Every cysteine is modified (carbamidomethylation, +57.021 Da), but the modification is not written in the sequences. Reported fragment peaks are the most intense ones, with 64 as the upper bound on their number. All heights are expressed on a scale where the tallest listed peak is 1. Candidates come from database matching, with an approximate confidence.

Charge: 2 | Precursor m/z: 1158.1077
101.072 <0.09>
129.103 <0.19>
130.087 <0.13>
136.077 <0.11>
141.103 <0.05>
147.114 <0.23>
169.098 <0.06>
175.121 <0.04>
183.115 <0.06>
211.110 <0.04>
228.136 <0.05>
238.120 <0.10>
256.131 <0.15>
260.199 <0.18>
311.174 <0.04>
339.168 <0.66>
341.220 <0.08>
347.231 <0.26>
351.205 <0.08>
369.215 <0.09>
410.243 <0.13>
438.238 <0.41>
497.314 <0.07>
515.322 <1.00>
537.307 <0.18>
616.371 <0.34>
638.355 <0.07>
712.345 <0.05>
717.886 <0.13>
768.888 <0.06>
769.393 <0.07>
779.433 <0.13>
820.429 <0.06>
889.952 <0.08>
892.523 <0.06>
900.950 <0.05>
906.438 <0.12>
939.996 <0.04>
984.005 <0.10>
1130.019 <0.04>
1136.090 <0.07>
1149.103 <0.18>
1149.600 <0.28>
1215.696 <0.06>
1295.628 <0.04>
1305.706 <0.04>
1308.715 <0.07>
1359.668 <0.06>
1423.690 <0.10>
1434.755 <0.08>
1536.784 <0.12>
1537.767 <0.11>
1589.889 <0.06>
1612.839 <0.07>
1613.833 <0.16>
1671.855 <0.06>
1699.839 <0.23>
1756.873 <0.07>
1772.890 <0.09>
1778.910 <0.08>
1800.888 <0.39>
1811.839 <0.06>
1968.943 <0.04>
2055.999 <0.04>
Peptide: [-17.0265]-QVQVVTQDEREQLYTPASLK [near certain]
Modified residues: cyclisation to pyroglutamate on the N-terminus
Calculated monoisotopic mass: 2314.1805 Da
Precursor error: +8.8 ppm
Intensity explained: 84%
Protein's organism: Homo sapiens
Residues the ladder does not order: Q1-V2, Q7-D8, R10-E11, P16-A17
Assigned peaks: 101.072 = immonium Q, 129.103 = y1-H2O, 130.087 = y1-NH3, 136.077 = immonium Y, 141.103 = internal-PA-CO, 147.114 = y1, 169.098 = internal-PA, 183.115 = a2, 211.110 = b2, 228.136 = internal-VQ, 238.120 = internal-PAS-H2O, 256.131 = internal-PAS, 260.199 = y2, 311.174 = a3, 339.168 = b3, 347.231 = y3, 369.215 = internal-PASL, 410.243 = a4, 438.238 = b4, 497.314 = y5-H2O, 515.322 = y5, 537.307 = b5, 616.371 = y6, 638.355 = b6, 712.345 = b12^2, 717.886 = y12^2, 768.888 = b13^2, 769.393 = b13^2 isotope, 779.433 = y7, 889.952 = y15^2, 892.523 = y8, 900.950 = b15^2, 1149.103 = precursor-H2O^2, 1149.600 = precursor-H2O^2 isotope, 1295.628 = b11, 1305.706 = y11, 1423.690 = b12, 1434.755 = y12, 1536.784 = b13, 1671.855 = a14, 1699.839 = b14, 1772.890 = a15, 1778.910 = y15, 1800.888 = b15, 2055.999 = b18

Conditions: The sample analysed here came from Homo sapiens. Recorded for this sample: material: cell line; strain: IOSE397. Peptides were fragmented with HCD.